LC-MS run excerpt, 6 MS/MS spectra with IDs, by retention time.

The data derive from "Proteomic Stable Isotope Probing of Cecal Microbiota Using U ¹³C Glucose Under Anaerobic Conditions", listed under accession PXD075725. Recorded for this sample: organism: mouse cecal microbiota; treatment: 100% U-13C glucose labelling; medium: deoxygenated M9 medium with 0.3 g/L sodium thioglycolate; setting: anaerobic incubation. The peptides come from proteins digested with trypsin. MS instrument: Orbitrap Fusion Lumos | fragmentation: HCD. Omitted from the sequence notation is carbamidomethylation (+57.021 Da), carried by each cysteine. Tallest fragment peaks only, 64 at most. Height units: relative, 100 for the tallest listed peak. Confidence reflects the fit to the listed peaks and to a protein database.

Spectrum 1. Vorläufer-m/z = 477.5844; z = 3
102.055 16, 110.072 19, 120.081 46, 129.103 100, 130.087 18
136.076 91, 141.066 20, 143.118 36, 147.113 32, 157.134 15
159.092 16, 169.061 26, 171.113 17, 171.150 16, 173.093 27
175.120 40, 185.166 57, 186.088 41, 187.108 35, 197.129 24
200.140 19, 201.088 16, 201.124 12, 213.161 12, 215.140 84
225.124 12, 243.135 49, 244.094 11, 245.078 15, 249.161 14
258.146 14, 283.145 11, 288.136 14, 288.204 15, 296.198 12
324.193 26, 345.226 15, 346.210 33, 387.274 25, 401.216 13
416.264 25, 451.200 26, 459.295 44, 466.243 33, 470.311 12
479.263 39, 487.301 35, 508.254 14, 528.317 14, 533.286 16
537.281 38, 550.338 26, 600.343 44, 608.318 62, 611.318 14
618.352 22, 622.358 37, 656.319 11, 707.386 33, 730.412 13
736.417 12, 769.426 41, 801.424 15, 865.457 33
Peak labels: 175.12 -> y(1) | 345.23 -> y(3) | 416.26 -> y(4) | 487.30 -> y(5) | 801.42 -> y(8) | 401.22 -> y(8)²⁺ | 508.25 -> b(9)²⁺ | 159.09 -> W immonium
Possible identities:
1. VKDWTDAQAAAVR [strong]
Formula: C62H99N19O20
Calculated mass: 1429.7314 Da
Measured neutral mass: 1429.731 Da

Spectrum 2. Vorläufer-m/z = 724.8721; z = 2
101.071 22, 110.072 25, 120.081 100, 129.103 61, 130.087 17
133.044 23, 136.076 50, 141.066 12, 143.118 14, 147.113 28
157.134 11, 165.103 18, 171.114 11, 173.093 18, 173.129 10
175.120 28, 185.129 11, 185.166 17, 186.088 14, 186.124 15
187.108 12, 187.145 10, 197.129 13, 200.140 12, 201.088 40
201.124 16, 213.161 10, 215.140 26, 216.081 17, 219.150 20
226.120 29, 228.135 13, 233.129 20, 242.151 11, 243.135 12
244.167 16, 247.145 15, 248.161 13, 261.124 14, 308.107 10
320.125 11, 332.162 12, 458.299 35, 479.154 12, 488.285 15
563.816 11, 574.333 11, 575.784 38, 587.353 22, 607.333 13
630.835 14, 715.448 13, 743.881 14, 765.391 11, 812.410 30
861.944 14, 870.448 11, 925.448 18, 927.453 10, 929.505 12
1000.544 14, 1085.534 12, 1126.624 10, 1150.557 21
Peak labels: 147.11 -> y(1) | 929.51 -> y(10) | 1000.54 -> y(11) | 630.84 -> y(13)²⁺ | 129.10 -> y(1)-H2O | 130.09 -> y(1)-NH3 | 186.12 -> y(2)-H2O | 187.11 -> y(2)-NH3 | 1085.53 -> b(11)-H2O | 101.07 -> Q immonium | 136.08 -> Y immonium
Possible identities:
1. STPYAAQLAAEAAGK [strong]
Formula: C63H101N17O22
Calculated mass: 1447.7307 Da
Measured neutral mass: 1447.730 Da

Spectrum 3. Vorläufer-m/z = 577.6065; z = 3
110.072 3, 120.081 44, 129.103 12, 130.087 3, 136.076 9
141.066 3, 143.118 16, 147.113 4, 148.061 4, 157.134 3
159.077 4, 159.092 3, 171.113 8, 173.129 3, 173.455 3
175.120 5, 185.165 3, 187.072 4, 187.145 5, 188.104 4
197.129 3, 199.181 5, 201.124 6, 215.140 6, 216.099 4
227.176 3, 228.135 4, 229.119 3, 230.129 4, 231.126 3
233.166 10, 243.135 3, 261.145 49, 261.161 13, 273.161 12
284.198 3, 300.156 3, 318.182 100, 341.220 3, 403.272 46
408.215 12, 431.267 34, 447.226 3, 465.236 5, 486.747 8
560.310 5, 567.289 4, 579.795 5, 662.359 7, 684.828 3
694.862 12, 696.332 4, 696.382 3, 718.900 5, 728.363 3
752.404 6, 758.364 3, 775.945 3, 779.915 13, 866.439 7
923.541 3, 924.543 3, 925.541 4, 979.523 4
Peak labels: 147.11 -> y(1) | 403.27 -> y(3) | 684.83 -> y(12)²⁺ | 758.36 -> y(13)²⁺ | 216.10 -> b(2) | 129.10 -> y(1)-H2O | 130.09 -> y(1)-NH3 | 188.10 -> a(2) | 300.16 -> DAI internal | 120.08 -> F immonium | 136.08 -> Y immonium
Possible identities:
1. NTFDAMDAIDAYKQK [strong]
Formula: C75H115N19O26S
Calculated mass: 1729.7981 Da
Measured neutral mass: 1729.798 Da

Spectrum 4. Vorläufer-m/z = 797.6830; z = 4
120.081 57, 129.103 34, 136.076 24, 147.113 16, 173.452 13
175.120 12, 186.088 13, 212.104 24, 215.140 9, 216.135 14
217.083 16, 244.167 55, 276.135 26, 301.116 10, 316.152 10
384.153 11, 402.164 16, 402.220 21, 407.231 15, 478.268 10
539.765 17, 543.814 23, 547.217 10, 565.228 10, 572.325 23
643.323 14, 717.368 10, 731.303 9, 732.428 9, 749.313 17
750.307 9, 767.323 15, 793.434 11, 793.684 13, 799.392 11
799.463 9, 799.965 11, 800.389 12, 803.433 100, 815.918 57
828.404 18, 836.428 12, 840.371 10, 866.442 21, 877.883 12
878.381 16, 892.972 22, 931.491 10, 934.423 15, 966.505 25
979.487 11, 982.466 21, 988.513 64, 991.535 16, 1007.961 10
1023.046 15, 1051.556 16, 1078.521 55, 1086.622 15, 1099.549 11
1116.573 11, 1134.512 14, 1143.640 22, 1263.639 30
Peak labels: 147.11 -> y(1) | 732.43 -> y(7) | 1086.62 -> y(11) | 543.81 -> y(11)²⁺ | 1143.64 -> y(12) | 572.33 -> y(12)²⁺ | 991.54 -> y(28)³⁺ | 216.14 -> b(2) | 836.43 -> b(15)²⁺ | 892.97 -> b(16)²⁺ | 966.51 -> b(17)²⁺ | 1023.05 -> b(18)²⁺ | 1051.56 -> b(19)²⁺ | 129.10 -> y(1)-H2O | 793.43 -> parent-NH3⁴⁺ | 120.08 -> F immonium | 793.68 -> parent-NH3⁴⁺ M+1
Possible identities:
1. SKAQIQDENRPIGSFLFLGPTGVGKTEVAK [strong]
Formula: C142H231N39O44
Calculated mass: 3186.7037 Da
Measured neutral mass: 3186.703 Da

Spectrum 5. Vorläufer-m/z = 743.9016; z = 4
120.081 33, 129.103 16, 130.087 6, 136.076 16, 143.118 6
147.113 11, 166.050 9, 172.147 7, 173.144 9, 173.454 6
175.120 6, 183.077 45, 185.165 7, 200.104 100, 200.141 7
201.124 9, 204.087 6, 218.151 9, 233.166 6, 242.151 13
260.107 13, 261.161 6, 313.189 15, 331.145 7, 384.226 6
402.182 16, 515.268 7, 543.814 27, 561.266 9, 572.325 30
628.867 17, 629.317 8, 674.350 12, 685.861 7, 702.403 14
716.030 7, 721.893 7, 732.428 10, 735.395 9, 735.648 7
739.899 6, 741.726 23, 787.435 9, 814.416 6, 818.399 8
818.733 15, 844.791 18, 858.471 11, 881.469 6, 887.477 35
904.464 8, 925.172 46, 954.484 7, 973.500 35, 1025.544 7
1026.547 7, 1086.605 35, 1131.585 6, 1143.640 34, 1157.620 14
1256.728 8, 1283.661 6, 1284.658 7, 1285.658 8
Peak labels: 147.11 -> y(1) | 218.15 -> y(2) | 732.43 -> y(7) | 543.81 -> y(11)²⁺ | 1143.64 -> y(12) | 572.33 -> y(12)²⁺ | 1256.73 -> y(13) | 628.87 -> y(13)²⁺ | 702.40 -> y(14)²⁺ | 844.79 -> y(24)³⁺ | 887.48 -> y(25)³⁺ | 925.17 -> y(26)³⁺ | 200.10 -> b(2) | 313.19 -> b(3) | 129.10 -> y(1)-H2O | 130.09 -> y(1)-NH3 | 200.14 -> y(2)-H2O | 201.12 -> y(2)-NH3 | 183.08 -> b(2)-NH3 | 233.17 -> FL-CO internal | 242.15 -> QI internal | 261.16 -> FL internal | 120.08 -> F immonium
Possible identities:
1. AQIQDENRPIGSFLFLGPTGVGKTEVAK [strong]
Formula: C133H214N36O41
Calculated mass: 2971.5767 Da
Measured neutral mass: 2971.577 Da
Likely co-fragmented peptide: MGAAAIDALLEEQR, charge 2, m/z 744.38; its peaks: 175.12 -> y(1) | 260.11 -> b(3) | 331.15 -> b(4) | 402.18 -> b(5) | 515.27 -> b(6) | 561.27 -> y(4) | 674.35 -> y(5) | 787.44 -> y(6) | 814.42 -> b(9) | 858.47 -> y(7) | 973.50 -> y(8) | 1157.62 -> y(10)

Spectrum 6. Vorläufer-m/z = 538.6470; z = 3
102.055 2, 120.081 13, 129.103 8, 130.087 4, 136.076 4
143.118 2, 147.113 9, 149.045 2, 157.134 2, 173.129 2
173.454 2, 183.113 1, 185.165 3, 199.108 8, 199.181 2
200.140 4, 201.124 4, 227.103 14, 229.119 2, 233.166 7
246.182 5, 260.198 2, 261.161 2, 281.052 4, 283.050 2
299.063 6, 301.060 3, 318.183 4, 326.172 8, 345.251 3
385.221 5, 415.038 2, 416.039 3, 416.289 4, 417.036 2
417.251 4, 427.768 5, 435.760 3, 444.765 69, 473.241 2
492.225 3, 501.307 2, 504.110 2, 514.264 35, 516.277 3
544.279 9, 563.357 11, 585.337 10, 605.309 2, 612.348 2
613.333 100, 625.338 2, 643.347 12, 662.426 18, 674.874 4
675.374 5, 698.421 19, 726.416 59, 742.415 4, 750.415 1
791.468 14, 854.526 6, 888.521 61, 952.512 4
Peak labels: 147.11 -> y(1) | 246.18 -> y(2) | 345.25 -> y(3) | 173.13 -> y(3)²⁺ | 416.29 -> y(4) | 563.36 -> y(5) | 662.43 -> y(6) | 791.47 -> y(7) | 888.52 -> y(8) | 444.77 -> y(8)²⁺ | 501.31 -> y(9)²⁺ | 385.22 -> b(3) | 514.26 -> b(4) | 613.33 -> b(5) | 726.42 -> b(6) | 952.51 -> b(8) | 129.10 -> y(1)-H2O | 130.09 -> y(1)-NH3 | 435.76 -> y(8)-H2O²⁺ | 585.34 -> a(5) | 698.42 -> a(6) | 199.11 -> PE-CO internal | 201.12 -> LD-CO internal | 227.10 -> PE internal | 229.12 -> LD internal | 318.18 -> VFA internal | 326.17 -> PEV internal | 417.25 -> VFAV internal | 473.24 -> PEVF internal | 544.28 -> PEVFA internal | 643.35 -> PEVFAV internal | 102.06 -> E immonium | 120.08 -> F immonium
Possible identities:
1. RLDEVLPEVFAVVK [very strong]
Formula: C75H124N18O21
Calculated mass: 1612.9188 Da
Measured neutral mass: 1612.919 Da